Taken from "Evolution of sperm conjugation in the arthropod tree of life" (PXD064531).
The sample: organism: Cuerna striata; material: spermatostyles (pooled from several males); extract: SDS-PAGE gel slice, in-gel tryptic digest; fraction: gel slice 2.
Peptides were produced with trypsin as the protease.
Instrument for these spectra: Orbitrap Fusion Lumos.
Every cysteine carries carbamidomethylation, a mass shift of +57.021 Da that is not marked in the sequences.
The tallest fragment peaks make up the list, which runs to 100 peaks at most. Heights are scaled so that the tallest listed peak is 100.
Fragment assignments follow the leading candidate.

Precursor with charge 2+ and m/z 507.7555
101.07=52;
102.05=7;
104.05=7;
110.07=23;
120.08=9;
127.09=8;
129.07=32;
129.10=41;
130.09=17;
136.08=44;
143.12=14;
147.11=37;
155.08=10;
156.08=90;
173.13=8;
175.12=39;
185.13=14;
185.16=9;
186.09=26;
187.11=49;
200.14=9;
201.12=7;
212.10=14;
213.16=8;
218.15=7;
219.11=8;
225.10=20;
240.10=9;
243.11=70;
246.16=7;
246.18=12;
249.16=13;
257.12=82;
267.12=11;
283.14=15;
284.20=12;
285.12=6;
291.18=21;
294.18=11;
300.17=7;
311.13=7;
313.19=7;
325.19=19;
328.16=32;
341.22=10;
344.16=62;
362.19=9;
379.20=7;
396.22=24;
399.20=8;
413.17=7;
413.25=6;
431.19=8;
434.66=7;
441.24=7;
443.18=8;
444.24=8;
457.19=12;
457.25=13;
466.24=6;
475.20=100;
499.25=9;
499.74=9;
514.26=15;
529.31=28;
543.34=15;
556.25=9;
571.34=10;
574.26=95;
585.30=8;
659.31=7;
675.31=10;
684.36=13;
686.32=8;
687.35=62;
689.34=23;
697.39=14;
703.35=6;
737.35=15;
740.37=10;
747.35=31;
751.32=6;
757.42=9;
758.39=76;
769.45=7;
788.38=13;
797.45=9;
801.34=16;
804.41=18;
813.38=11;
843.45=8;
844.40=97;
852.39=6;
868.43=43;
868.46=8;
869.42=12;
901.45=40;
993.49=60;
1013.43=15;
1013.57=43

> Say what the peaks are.
156.08: y1+, 243.11: y2+, 344.16: y3+, 475.20: y4+, 574.26: y5+, 687.35: y6+, 758.39: y7+, 129.07: b2+, 257.12: b3+, 328.16: b4+, 441.24: b5+, 225.10: y2-H2O+, 457.19: y4-H2O+, 556.25: y5-H2O+, 740.37: y7-H2O+, 868.43: y8-H2O+, 869.42: y8-NH3+, 240.10: b3-NH3+, 311.13: b4-NH3+, 300.17: a4+, 413.25: a5+, 185.13: internal AL, 185.16: internal LV-CO, 186.09: internal GQ, 213.16: internal LV, 284.20: internal ALV, 313.19: internal QAL, 104.05: immonium M, 110.07: immonium H

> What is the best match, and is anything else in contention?
AGQALVMTSH [99%]

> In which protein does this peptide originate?
ABC transporter domain-containing protein (g.20062, A0A1B6F927, Cuerna arida), residues 1489 to 1498.

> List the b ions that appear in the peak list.
b2, b3, b4 and b5.

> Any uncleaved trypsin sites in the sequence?
Zero missed sites.